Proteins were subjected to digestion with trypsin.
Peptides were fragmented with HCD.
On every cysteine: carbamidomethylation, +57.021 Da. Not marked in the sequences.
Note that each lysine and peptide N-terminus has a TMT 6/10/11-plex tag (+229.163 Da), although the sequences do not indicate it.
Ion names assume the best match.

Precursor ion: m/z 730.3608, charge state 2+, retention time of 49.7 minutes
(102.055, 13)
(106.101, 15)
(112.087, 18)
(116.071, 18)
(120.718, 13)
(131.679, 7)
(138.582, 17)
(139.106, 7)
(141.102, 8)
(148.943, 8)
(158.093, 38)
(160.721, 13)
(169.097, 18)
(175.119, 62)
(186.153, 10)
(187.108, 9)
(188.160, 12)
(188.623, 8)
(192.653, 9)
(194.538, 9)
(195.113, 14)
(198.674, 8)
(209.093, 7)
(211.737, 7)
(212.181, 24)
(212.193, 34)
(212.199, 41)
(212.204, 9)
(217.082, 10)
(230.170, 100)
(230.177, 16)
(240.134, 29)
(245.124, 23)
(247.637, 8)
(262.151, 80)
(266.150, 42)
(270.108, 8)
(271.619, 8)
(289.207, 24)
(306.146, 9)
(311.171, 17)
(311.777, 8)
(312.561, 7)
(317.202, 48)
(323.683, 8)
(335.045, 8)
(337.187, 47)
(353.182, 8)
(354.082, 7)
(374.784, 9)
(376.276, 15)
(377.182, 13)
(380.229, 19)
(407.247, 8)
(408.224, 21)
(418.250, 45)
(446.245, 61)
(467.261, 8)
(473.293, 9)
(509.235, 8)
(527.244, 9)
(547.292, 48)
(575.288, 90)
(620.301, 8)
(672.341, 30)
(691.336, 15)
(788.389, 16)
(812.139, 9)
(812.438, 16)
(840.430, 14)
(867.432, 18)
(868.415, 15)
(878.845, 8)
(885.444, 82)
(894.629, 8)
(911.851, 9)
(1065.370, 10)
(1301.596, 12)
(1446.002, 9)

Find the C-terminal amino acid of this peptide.
Arginine [R].

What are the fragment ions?
102.055 immonium E | 112.087 immonium R-NH3 | 141.102 int PA-CO | 158.093 y1-NH3+ | 169.097 int PA | 175.119 y1+ | 195.113 int PP | 217.082 int SE | 230.170 intact tag | 240.134 int PAA | 245.124 y2-NH3+ | 262.151 y2+ | 266.150 int PPA | 289.207 a1+ | 311.171 int PAAA | 317.202 b1+ | 337.187 int PPAA | 408.224 int PPAAA | 418.250 a2+ | 446.245 b2+ | 527.244 int PAAASE | 547.292 a3+ | 575.288 b3+ | 620.301 y6+ | 672.341 b4+ | 691.336 y7+ | 788.389 y8+ | 812.438 a6+ | 840.430 b6+ | 867.432 y9-H2O+ | 868.415 y9-NH3+ | 885.444 y9+

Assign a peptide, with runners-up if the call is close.
SEEPPAAASESR - highly likely, 90%

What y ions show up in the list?
y1, y2, y6, y7, y8 and y9.

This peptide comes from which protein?
LD25668p (east-RB, D0Z755), residues 265 to 276 (shared; other genes: 1).